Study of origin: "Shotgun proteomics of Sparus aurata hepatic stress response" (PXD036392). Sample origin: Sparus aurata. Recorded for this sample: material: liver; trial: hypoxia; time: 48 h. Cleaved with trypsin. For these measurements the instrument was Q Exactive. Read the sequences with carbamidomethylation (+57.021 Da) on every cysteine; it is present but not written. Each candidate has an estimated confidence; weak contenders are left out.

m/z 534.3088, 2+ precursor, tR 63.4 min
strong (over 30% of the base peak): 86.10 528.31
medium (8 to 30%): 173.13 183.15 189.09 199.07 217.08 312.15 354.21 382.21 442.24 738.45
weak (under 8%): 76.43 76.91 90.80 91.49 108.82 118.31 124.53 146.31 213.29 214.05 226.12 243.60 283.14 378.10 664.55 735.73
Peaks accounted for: y6+ at 528.31, y8+ at 738.45, b2+ at 217.08, b2-H2O+ at 199.07, b3-H2O+ at 312.15, a2+ at 189.09, int. PAG at 226.12, int. PAGG at 283.14, int. PAGGV at 382.21, imm L/I at 86.10
Proposed peptide: DTIPIPAGGVK
Estimated confidence: very likely
PTMs: none
Elemental formula: C48H82N12O15
Calculated mass: 1066.6023 Da
Explained intensity: 65%
Bond coverage: 3 of 10
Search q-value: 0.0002
Organism: Sparus aurata
Observed mass: 1066.603 Da
Residues the ladder does not order: D1-T2, P4-I5, P6-K11